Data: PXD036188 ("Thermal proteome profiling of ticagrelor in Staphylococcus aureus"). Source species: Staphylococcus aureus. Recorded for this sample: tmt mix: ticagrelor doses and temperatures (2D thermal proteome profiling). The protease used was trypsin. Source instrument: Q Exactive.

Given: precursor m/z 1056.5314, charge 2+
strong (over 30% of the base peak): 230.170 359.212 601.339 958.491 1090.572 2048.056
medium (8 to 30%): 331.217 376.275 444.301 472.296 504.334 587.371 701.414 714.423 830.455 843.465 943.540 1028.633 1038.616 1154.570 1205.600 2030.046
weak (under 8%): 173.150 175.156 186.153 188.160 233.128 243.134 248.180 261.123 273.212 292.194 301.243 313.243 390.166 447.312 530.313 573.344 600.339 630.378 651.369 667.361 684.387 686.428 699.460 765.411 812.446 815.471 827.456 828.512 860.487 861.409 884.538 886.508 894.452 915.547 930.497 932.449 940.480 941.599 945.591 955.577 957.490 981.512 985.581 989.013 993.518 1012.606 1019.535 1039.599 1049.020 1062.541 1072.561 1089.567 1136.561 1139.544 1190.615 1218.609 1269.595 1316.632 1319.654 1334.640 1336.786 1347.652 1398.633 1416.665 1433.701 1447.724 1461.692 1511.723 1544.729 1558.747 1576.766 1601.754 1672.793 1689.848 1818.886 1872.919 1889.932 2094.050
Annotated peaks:
958.491: b_6
1090.572: y_8-CH4SO
601.339: b_3
230.170: cleaved tag
359.212: b_1
843.465: b_5
376.275: y_1
714.423: b_4
472.296: b_2
504.334: y_3
1154.570: y_8
701.414: y_5-CH4SO
830.455: y_6-CH4SO
1205.600: y_9-CH4SO
587.371: y_4-CH4SO
331.217: a_1
444.301: a_2
573.344: a_3
1347.652: b_9
1334.640: y_10-CH4SO
447.312: y_2
1447.724: y_11-CH4SO
1576.766: y_12-CH4SO
815.471: a_5
686.428: a_4
940.480: b_6-H2O
1218.609: b_8
1461.692: b_10
993.518: y_7-CH4SO
765.411: y_5
1190.615: a_8
930.497: a_6
1689.848: y_13-CH4SO
1433.701: a_10
1269.595: y_9
651.369: y_4
894.452: y_6
1511.723: y_11
1136.561: y_8-H2O
1544.729: b_11-CH4SO
390.166: internal PYE
1672.793: b_13-CH4SO
1601.754: b_12-CH4SO
1398.633: y_10
1319.654: a_9
233.128: internal PY-CO
243.134: internal IE
261.123: internal PY
Assignment: [TMT6plex]-EIELEDPYENM[Oxidation]GAK[TMT6plex]
Match confidence: very high, 99%
Chemical formula: C86[13C]8H148N18[15N]2O32S
Mass error: -0.8 ppm
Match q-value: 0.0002
Measured neutral mass: 2111.048 Da
Stretches of unproven order: P7-Y8